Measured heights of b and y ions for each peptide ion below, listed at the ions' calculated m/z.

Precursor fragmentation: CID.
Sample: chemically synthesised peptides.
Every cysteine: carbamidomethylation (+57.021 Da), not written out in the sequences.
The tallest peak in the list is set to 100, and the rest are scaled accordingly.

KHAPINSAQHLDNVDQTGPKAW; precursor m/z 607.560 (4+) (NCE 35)
183.117 [1] b5^3+
205.097 [3] y1
221.131 [1] b6^3+
250.142 [1] b7^3+
251.145 [1] y4^2+
266.161 [1] b2
274.171 [1] b5^2+
276.134 [2] y2
279.655 [1] y5^2+
330.179 [2] y6^2+
331.193 [1] b6^2+
337.198 [1] b3
362.193 [1] b10^3+
374.709 [1] b7^2+
394.208 [4] y7^2+
399.888 [1] b11^3+
404.229 [1] y3
410.227 [1] b8^2+
434.251 [3] b4
438.230 [1] b12^3+
451.722 [4] y8^2+
474.257 [1] b9^2+
476.244 [4] b13^3+
494.244 [2] y13^3+
501.256 [15] y9^2+
501.282 [15] y4
509.267 [8] b14^3+
536.930 [1] y14^3+
542.786 [2] b10^2+
547.609 [40] b15^3+
558.278 [27] y10^2+
558.303 [27] y5
560.609 [3] y15^3+
590.296 [11] b16^3+
599.328 [100] b11^2+
615.791 [1] y11^2+
627.634 [1] y17^3+
642.985 [8] b18^3+
656.841 [2] b12^2+
659.351 [19] y6
661.378 [2] b6
665.329 [1] y18^3+
672.333 [1] y12^2+
675.336 [2] b19^3+
697.680 [1] y19^3+
713.863 [14] b13^2+
718.035 [10] b20^3+
721.359 [1] y20^3+
740.863 [1] y13^2+
741.714 [21] b21^3+
748.410 [1] b7
763.397 [31] b14^2+
767.045 [6] y21^3+
787.410 [4] y7
819.447 [1] b8
820.911 [25] b15^2+
840.410 [1] y15^2+
883.926 [1] y16^2+
884.940 [15] b16^2+
902.437 [3] y8
935.464 [1] b17^2+
940.948 [1] y17^2+
947.506 [1] b9
963.974 [1] b18^2+
997.490 [1] y18^2+
1001.505 [1] y9
1012.501 [1] b19^2+
1076.548 [1] b20^2+
1081.535 [1] y20^2+
1084.565 [1] b10
1115.548 [1] y10
1197.649 [1] b11
1230.575 [1] y11
1525.787 [1] b14

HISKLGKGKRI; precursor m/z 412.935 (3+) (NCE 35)
132.102 [1] y1
233.642 [1] b4^2+
237.163 [1] y4^2+
251.150 [30] b2
288.203 [2] y2
290.184 [5] b5^2+
301.211 [3] y5^2+
318.695 [2] b6^2+
329.722 [15] y6^2+
338.182 [2] b3
382.742 [33] b7^2+
386.264 [23] y7^2+
416.298 [1] y3
450.311 [4] y8^2+
466.277 [6] b4
473.319 [37] y4
475.301 [5] b9^2+
493.827 [100] y9^2+
550.369 [95] y10^2+
553.351 [2] b10^2+
579.361 [1] b5
601.414 [4] y5
636.383 [2] b6
658.436 [15] y6
771.520 [5] y7
899.615 [1] y8
986.647 [1] y9

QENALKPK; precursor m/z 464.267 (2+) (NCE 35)
243.176 [8] y4^2+
244.166 [78] y2
258.108 [27] b2
335.716 [16] y6^2+
372.151 [65] b3
372.261 [65] y3
400.237 [22] y7^2+
443.188 [99] b4
485.345 [44] y4
556.273 [100] b5
556.382 [100] y5
670.425 [80] y6
684.367 [22] b6
781.420 [5] b7
799.467 [17] y7

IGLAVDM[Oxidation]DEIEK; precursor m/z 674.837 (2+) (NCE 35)
276.155 [4] y2
284.197 [9] b3
355.234 [10] b4
389.239 [6] y3
448.189 [1] y7^2+
454.302 [14] b5
497.724 [5] y8^2+
518.282 [6] y4
533.242 [7] y9^2+
569.329 [16] b6
589.784 [30] y10^2+
618.295 [11] y11^2+
633.309 [8] y5
716.365 [3] b7
780.344 [19] y6
831.392 [9] b8
895.371 [100] y7
960.434 [5] b9
994.440 [65] y8
1065.477 [42] y9
1073.518 [9] b10
1178.561 [3] y10
1202.561 [8] b11
1235.582 [5] y11

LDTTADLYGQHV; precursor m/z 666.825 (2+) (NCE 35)
229.118 [11] b2
255.145 [20] y2
330.166 [8] b3
383.204 [8] y3
416.203 [13] y7^2+
431.214 [10] b4
440.225 [76] y4
502.246 [32] y9^2+
502.251 [32] b5
552.770 [40] y10^2+
603.289 [76] y5
608.286 [100] b11^2+
610.283 [15] y11^2+
617.278 [45] b6
716.373 [31] y6
730.362 [29] b7
831.400 [77] y7
893.425 [30] b8
902.437 [42] y8
950.447 [6] b9
1003.484 [21] y9
1078.505 [3] b10
1104.532 [21] y10
1215.564 [1] b11
1219.559 [4] y11

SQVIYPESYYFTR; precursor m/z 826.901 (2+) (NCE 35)
276.167 [1] y2
315.166 [11] b3
418.701 [1] y6^2+
423.235 [1] y3
428.250 [11] b4
531.748 [1] y8^2+
586.298 [3] y4
591.314 [27] b5
613.280 [2] y9^2+
688.366 [1] b6
719.356 [5] y11^2+
749.362 [2] y5
836.394 [2] y6
904.441 [1] b8
965.436 [1] y7
1062.489 [100] y8
1067.504 [3] b9
1225.552 [59] y9
1230.568 [1] b10
1338.636 [22] y10
1377.636 [1] b11
1437.705 [7] y11
1478.684 [1] b12

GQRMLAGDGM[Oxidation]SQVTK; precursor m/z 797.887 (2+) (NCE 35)
248.160 [1] y2
342.188 [1] b3
347.229 [1] y3
357.689 [1] b7^2+
415.203 [1] b8^2+
441.205 [1] y8^2+
473.229 [1] b4
475.287 [1] y4
505.235 [1] y10^2+
517.231 [1] b10^2+
560.747 [1] b11^2+
562.320 [1] y5
586.313 [2] b5
624.777 [1] b12^2+
627.297 [1] y12^2+
657.350 [3] b6
674.311 [1] b13^2+
705.347 [1] y13^2+
709.355 [1] y6
714.372 [1] b7
724.835 [2] b14^2+
766.376 [100] y7
769.377 [1] y14^2+
829.398 [15] b8
881.403 [1] y8
886.420 [1] b9
938.425 [1] y9
1009.462 [1] y10
1033.455 [1] b10
1120.487 [1] b11
1122.546 [1] y11
1248.546 [1] b12
1253.586 [1] y12
1347.614 [3] b13
1409.688 [1] y13
1448.662 [1] b14

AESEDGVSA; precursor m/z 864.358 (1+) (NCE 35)
276.155 [1] y3
288.119 [1] b3
333.177 [1] y4
417.162 [1] b4
448.204 [6] y5
532.189 [12] b5
577.246 [1] y6
589.210 [4] b6
664.278 [8] y7
688.278 [100] b7
775.310 [33] b8
793.321 [2] y8